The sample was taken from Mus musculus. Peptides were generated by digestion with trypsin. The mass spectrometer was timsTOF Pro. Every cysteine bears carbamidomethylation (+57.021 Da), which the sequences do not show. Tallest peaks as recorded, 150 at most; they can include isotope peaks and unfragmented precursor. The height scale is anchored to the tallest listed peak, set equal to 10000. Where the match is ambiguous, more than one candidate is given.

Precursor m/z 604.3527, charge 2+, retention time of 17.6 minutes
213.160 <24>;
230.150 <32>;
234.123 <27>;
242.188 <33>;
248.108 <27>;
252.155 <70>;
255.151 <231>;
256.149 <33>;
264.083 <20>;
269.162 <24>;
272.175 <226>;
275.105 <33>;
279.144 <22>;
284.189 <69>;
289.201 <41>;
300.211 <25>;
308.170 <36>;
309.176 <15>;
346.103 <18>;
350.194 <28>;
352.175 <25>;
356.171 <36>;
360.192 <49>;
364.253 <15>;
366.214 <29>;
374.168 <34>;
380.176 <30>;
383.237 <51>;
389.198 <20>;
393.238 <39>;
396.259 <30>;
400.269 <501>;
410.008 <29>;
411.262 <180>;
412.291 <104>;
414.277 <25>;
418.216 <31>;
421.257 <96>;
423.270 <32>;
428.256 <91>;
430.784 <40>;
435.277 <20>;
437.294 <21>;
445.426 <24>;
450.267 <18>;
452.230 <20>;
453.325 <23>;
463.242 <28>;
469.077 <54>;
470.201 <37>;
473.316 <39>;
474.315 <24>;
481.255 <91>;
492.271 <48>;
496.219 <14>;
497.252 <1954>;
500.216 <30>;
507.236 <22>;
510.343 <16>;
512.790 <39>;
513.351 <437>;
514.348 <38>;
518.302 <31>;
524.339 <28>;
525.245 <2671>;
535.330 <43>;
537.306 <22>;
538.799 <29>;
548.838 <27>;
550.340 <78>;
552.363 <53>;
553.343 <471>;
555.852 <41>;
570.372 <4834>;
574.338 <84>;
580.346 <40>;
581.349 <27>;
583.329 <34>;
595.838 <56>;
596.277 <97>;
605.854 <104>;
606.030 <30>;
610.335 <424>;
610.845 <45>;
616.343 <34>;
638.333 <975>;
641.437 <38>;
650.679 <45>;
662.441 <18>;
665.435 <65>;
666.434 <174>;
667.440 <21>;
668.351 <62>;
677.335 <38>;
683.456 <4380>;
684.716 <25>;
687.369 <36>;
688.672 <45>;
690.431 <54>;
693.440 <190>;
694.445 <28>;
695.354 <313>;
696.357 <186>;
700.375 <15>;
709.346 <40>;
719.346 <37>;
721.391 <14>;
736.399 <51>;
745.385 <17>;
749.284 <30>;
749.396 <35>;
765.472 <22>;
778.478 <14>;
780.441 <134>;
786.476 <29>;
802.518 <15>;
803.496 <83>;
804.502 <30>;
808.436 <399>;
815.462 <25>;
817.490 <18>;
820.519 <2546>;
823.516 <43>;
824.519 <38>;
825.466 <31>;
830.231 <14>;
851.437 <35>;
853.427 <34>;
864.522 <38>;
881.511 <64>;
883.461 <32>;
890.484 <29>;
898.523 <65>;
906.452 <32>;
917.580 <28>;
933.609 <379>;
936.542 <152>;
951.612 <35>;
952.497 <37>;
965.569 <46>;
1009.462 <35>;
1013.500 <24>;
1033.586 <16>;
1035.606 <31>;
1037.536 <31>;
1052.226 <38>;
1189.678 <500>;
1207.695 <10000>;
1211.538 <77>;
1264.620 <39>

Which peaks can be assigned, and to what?
242.19	int. LK
255.15	y2-NH3+
272.18	y2+
275.11	b2+
360.19	a3+
383.24	y3-NH3+
396.26	int. GLKP
400.27	y3+
412.29	int. IGLK
421.26	int. LHIG
497.25	a4+
507.24	b4-H2O+
513.35	y4+
525.25	b4+
548.84	y9++
553.34	y5-NH3+
570.37	y5+
595.84	precursor-NH3++
610.34	a5+
638.33	b5+
666.43	y6-NH3+
667.44	y6-NH3+ 13C
677.34	b6-H2O+
683.46	y6+
695.35	b6+
696.36	b6+ 13C
780.44	a7+
803.50	y7-NH3+
804.50	y7-NH3+ 13C
808.44	b7+
820.52	y7+
933.61	y8+
936.54	b8+
1033.59	b9+
1207.70	precursor+

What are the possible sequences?
[Gln->pyro-Glu]-QYLHIGLKPR
ID confidence: 0.99
Close rivals: n/a